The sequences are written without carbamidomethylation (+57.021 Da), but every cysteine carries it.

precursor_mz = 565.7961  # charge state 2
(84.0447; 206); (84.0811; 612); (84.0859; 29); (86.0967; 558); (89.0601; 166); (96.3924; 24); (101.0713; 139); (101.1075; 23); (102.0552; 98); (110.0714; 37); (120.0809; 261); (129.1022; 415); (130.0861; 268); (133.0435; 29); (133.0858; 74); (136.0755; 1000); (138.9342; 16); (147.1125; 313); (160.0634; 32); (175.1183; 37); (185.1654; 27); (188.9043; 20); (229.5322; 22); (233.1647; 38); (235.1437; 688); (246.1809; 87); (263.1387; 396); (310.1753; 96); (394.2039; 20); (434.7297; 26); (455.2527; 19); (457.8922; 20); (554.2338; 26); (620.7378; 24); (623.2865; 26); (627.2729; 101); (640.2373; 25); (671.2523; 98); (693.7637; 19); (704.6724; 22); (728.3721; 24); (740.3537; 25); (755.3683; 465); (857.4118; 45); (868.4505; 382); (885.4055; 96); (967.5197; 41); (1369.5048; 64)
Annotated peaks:
147.11  y1
246.18  y2
755.37  y6
868.45  y7
434.73  y7^2+
967.52  y8
263.14  b2
885.41  b7
129.10  y1-H2O
130.09  y1-NH3
235.14  a2
857.41  a7
84.08  Imm-K-NH3
86.10  Imm-L/I
101.11  Imm-K
120.08  Imm-F
136.08  Imm-Y
Peptide: YVLPNFEVK plus a sodium ion in place of a proton (+21.982 Da), site not determined
Conf.: strong, 90%
Measured neutral mass: 1129.578 Da

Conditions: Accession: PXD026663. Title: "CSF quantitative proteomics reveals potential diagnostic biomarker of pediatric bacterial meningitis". The material is from Homo sapiens. Experimental condition: material: cerebrospinal fluid. Digested with trypsin. For these measurements the instrument was Q Exactive. Multiply charged fragments may be listed at their singly charged m/z, since the data were charge-deconvoluted.